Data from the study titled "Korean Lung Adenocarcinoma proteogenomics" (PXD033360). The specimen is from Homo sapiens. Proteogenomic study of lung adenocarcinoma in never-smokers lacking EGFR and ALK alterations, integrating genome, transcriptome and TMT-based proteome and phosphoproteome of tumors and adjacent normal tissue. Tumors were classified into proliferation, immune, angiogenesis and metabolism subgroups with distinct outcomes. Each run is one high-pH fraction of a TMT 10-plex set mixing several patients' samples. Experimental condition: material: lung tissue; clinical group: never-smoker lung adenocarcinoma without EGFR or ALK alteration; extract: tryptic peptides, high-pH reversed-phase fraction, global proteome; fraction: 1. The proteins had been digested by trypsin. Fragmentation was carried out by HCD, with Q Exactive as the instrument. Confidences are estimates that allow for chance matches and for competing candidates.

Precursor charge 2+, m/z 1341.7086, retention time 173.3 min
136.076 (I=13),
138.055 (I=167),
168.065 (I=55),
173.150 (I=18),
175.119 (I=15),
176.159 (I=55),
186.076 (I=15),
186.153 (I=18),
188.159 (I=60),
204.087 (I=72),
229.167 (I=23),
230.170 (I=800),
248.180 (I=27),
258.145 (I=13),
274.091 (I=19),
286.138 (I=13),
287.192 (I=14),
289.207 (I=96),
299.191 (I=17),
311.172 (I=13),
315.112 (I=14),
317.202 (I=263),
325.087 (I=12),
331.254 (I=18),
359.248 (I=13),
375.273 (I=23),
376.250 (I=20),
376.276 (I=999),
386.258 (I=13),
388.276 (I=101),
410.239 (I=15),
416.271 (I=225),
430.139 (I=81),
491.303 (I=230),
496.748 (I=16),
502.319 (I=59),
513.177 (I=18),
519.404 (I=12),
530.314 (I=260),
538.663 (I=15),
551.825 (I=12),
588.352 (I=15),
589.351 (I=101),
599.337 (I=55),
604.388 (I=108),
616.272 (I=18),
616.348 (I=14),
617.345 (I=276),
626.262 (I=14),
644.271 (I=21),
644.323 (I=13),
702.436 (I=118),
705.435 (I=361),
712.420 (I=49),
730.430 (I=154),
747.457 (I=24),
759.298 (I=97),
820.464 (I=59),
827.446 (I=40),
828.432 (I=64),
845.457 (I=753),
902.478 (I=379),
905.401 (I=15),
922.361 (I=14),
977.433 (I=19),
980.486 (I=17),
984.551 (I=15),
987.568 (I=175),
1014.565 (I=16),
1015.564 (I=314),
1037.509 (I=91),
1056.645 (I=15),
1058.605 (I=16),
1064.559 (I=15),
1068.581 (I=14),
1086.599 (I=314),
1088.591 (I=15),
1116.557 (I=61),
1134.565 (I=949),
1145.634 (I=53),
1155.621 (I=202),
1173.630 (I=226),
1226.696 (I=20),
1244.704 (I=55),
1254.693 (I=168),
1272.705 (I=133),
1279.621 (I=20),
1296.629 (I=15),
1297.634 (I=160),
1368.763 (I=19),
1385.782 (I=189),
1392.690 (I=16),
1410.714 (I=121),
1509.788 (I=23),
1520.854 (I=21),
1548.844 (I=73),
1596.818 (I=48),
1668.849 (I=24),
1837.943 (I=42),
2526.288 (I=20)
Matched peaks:
- immonium Y, 136.076
- intact tag, 230.170
- int. ASV, 258.145
- int. LDG, 286.138
- a1, 289.207
- int. PGC(cam), 315.112
- b1, 317.202
- y1-NH3, 359.248
- y1, 376.276
- a2, 388.276
- b2, 416.271
- int. PGC(cam)D, 430.139
- y2, 491.303
- a3, 502.319
- b3, 530.314
- a4, 589.351
- b4-H2O, 599.337
- y3, 604.388
- b4, 617.345
- int. PGC(cam)DTL, 644.271
- a5, 702.436
- y4, 705.435
- b5-H2O, 712.420
- b5, 730.430
- y5, 820.464
- b6-H2O, 827.446
- b6-NH3, 828.432
- b6, 845.457
- b7, 902.478
- y6, 980.486
- a8, 987.568
- b8, 1015.564
- y7, 1037.509
- a9, 1058.605
- b9-H2O, 1068.581
- b9, 1086.599
- y8-H2O, 1116.557
- y8, 1134.565
- a10, 1145.634
- b10-H2O, 1155.621
- b10, 1173.630
- a11, 1244.704
- b11-H2O, 1254.693
- b11, 1272.705
- y9-H2O, 1279.621
- y9, 1297.634
- b12-NH3, 1368.763
- b12, 1385.782
- y10, 1410.714
- y11, 1509.788
- a13, 1520.854
- b13, 1548.844
- y12, 1596.818
- y15, 1837.943
Best candidate: (tmt)-SVNSLDGLASVLYPGC(cam)DTLDK(tmt), secure, 99%
Mods: a TMT 6/10/11-plex tag on the N-terminus, carbamidomethylation on C16 and a TMT 6/10/11-plex tag on K21; Formula: C111[13C]8H194N26[15N]2O39S; Monoisotopic mass: 2681.3988 Da; Bonds covered: 20 of 20; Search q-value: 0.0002; From protein: Fatty acid CoA ligase Acsl3 (ACSL3, O95573); Protein positions: 70-90; Measured neutral mass: 2681.403 Da; Residues the ladder does not order: none